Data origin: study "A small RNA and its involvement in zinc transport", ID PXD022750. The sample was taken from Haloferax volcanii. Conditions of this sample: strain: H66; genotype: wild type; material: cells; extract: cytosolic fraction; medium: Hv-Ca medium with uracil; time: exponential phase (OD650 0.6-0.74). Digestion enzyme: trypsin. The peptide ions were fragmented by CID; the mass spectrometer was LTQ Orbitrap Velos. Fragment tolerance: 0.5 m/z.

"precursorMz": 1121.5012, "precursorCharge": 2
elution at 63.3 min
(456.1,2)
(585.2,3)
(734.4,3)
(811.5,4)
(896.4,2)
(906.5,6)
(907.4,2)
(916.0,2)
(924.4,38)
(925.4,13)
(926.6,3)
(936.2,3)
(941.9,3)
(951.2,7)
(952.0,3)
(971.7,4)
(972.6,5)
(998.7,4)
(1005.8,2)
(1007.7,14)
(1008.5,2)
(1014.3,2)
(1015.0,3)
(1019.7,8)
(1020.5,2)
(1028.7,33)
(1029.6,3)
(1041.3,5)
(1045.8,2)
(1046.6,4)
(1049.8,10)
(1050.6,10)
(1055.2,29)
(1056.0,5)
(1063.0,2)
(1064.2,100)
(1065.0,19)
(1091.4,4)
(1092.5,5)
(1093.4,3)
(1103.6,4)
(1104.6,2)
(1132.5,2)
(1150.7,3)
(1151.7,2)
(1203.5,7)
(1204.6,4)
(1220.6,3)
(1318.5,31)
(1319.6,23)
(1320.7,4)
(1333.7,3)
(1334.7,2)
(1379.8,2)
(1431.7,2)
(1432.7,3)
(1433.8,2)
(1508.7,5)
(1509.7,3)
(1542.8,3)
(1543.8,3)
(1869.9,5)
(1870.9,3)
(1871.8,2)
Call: GEHTGTDIIPEGGDEPTYWAP, very likely, 90%
Chemical formula: C99H140N24O36
Mass error: +0.7 ppm
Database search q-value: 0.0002
Protein: Uridylate kinase (pyrH, A0A558GF61)
Protein's organism: Haloferax volcanii
Residues whose order the peaks leave open: G1-I8, P10-E11, G12-D14, P16-Y18, W19-A20
Fragment ions: 734.4 [y6] | 811.5 [b8] | 896.4 [a9] | 906.5 [b9-H2O] | 924.4 [b9] | 925.4 [b9 13C] | 1028.7 [y19^2+ or b19^2+] | 1055.2 [b20-H2O^2+] | 1064.2 [b20^2+] | 1092.5 [y10] | 1093.4 [y10 13C] | 1132.5 [b11-H2O] | 1150.7 [b11] | 1151.7 [b11 13C] | 1203.5 [y11-H2O] | 1204.6 [y11-H2O 13C] | 1318.5 [y12] | 1319.6 [y12 13C] | 1379.8 [b14] | 1431.7 [y13] | 1508.7 [b15] | 1509.7 [b15 13C] | 1869.9 [b18] | 1870.9 [b18 13C]